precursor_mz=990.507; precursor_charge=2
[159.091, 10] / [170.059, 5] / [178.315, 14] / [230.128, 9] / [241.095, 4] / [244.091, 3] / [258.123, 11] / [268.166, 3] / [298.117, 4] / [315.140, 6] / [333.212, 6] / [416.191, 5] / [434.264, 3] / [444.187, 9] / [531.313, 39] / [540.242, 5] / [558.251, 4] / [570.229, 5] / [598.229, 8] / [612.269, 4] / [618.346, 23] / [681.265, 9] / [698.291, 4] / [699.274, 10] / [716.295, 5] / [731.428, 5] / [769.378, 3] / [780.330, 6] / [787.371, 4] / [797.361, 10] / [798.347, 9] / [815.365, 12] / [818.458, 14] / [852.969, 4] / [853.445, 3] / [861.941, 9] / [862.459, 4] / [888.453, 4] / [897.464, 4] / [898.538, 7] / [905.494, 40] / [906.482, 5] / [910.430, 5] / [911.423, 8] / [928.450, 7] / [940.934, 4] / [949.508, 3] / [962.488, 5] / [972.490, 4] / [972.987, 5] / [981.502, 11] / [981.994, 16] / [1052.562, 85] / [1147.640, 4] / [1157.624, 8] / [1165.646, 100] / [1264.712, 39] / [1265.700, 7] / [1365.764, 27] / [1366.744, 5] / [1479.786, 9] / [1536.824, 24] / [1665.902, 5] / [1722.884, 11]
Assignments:
333.212	y3
434.264	y4
531.313	y5
618.346	y6
731.428	y7
818.458	y8
905.494	y9
1052.562	y10
1165.646	y11
1264.712	y12
1365.764	y13
1479.786	y14
1536.824	y15
1722.884	y17
861.941	y17²⁺
897.464	y18²⁺
258.123	b2
315.140	b3
444.187	b4
716.295	b7
815.365	b8
928.450	b9
1147.640	y11-H2O
853.445	y17-NH3²⁺
598.229	b6-NH3
698.291	b7-H2O
699.274	b7-NH3
797.361	b8-H2O
798.347	b8-NH3
910.430	b9-H2O
911.423	b9-NH3
230.128	a2
416.191	a4
787.371	a8
981.502	parent-H2O²⁺
981.994	parent-NH3²⁺
244.091	internal-GEG
159.091	imm. W
Putative peptide: WAGEGNTVIFSSLSPTSVK [firm, 99%]
Elemental formula: C89H138N22O29
Matched intensity: 82%
Backbone bonds with an ion: 16 of 18
Measured neutral mass: 1978.999 Da
Order not shown by the fragments: S17-K19

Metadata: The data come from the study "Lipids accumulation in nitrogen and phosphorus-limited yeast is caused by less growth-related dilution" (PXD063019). Species in the dataset: Yarrowia lipolytica and Rhodotorula toruloides. Experimental condition: strain: IFO0880; material: cells; method: label-free data-dependent acquisition, Orbitrap Fusion Lumos. Peptides were generated by digestion with trypsin. MS2 fragmentation method: HCD.